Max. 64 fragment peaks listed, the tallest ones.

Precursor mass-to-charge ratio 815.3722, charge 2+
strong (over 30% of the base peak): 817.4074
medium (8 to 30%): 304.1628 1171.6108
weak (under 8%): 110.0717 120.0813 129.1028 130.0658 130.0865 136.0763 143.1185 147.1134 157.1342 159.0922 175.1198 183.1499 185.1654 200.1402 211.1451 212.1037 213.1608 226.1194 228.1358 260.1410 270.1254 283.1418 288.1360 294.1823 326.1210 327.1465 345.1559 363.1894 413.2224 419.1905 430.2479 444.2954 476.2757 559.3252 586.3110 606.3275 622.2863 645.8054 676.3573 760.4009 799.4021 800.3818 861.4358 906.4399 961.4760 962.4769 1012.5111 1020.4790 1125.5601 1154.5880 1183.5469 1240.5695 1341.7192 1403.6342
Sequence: FGNGAYNTMDN(+0.98)GVLR
Confidence: 80%
Alternative assignments: another sequence or form, probability 20%
Assigned peaks:
m/z 175.12: y1
m/z 136.08: imm. Y
m/z 120.08: imm. F
m/z 444.30: y4
m/z 1020.48: y9
m/z 559.33: y5
m/z 1183.55: y10
m/z 906.44: y8

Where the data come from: The protease used was trypsin. MS2 fragmentation method: HCD.